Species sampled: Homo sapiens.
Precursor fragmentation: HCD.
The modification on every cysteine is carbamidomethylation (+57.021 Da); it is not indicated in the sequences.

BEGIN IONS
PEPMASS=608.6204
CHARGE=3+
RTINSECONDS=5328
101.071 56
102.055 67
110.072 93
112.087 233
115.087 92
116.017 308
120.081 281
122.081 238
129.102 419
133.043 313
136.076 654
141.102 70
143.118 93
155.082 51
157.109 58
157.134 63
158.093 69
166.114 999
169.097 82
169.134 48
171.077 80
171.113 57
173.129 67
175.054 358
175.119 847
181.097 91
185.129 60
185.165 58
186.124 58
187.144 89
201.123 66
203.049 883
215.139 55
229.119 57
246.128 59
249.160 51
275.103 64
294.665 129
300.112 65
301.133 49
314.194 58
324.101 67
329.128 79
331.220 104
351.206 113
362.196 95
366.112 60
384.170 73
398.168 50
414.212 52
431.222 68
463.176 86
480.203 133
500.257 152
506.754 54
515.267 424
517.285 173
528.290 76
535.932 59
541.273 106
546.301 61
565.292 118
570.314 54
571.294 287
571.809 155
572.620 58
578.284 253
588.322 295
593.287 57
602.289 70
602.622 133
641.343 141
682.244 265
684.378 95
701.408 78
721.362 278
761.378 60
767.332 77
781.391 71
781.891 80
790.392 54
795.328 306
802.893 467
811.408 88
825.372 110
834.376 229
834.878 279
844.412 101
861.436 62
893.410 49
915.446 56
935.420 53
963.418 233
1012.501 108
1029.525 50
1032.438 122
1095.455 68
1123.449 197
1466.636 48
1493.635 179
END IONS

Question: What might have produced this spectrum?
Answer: [Acetyl]-CYCRIPACIAGERR
Chance of being right: 0.99

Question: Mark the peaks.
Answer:
* 166.114 = y2(2+)
* 203.049 = b1
* 175.119 = y1
* 136.076 = Imm-Y
* 802.893 = y13-NH3(2+)
* 515.267 = y9(2+)
* 175.054 = a1
* 133.043 = Imm-C(cam)
* 795.328 = b5
* 588.322 = y5
* 571.294 = y5-NH3
* 721.362 = y12-NH3(2+)
* 682.244 = b4
* 112.087 = Imm-R-NH3
* 963.418 = b7
* 1123.449 = b8
* 1493.635 = b12
* 517.285 = y4
* 571.809 = y10(2+)
* 500.257 = y4-NH3
* 641.343 = y11-NH3(2+)
* 602.622 = precursor-H2O(3+)
* 480.203 = int YCR
* 294.665 = y5(2+)
* 351.206 = y6(2+)
* 825.372 = b13(2+)
* 1012.501 = y9-NH3
* 541.273 = y13(3+)
* 331.220 = y2
* 844.412 = y7-NH3
* 684.378 = y6-NH3
* 811.408 = y13(2+)
* 169.097 = int PA
* 329.128 = int PAC
* 701.408 = y6
* 767.332 = a5
* 141.102 = int PA-CO
* 158.093 = y1-NH3
* 1095.455 = a8
* 431.222 = y7(2+)
* 102.055 = Imm-E
* 324.101 = int YC
* 157.134 = int IA-CO
* 861.436 = y7
* 185.129 = int IA
* 366.112 = b2
* 157.109 = y1-H2O
* 314.194 = y2-NH3
* 593.287 = int YCRI
* 915.446 = y8-NH3
* 506.754 = y9-NH3(2+)
* 570.314 = y5-H2O
* 935.420 = a7
* 414.212 = int AGER
* 398.168 = b5(2+)
* 1029.525 = y9